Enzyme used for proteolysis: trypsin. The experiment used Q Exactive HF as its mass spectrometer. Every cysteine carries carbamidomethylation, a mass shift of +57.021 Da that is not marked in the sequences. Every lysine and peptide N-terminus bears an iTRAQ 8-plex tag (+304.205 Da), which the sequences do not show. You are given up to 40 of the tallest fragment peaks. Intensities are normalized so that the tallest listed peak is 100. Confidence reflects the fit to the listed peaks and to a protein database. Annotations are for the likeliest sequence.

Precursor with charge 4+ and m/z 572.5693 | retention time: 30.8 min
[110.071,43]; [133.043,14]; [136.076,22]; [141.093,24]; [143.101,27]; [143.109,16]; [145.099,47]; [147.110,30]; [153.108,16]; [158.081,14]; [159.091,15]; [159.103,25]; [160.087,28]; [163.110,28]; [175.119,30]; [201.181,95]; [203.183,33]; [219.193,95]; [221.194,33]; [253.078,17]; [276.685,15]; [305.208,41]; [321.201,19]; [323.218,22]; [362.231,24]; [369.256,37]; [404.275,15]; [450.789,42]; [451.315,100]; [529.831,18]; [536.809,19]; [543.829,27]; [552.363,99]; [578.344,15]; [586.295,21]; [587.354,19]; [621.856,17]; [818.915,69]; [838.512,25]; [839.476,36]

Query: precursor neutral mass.
2286.248 Da, found by subtracting 1.00728 from the m/z and multiplying the difference by 4.

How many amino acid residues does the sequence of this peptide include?
The peptide is 11 residues long.

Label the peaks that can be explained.
451.315,y1 +K
552.363,y2 +T
276.685,y2(2+)
369.256,b1(2+) +K
450.789,b2(2+) +Y
543.829,b3(2+) +W
818.915,b8(2+)
578.344,b4-H2O(2+)
621.856,b5-H2O(2+)
133.043,Imm-C(cam)
136.076,Imm-Y
159.091,Imm-W
305.208,intact tag

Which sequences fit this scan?
KYWSSTCDVTK
Conf.: 0.99

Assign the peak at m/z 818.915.
Identity of m/z 818.915: b8(2+) - the first 8 residues (KYWSSTCD), charge 2+.

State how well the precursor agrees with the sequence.
The theoretical m/z is 572.5684, which gives an error of +1.5 ppm.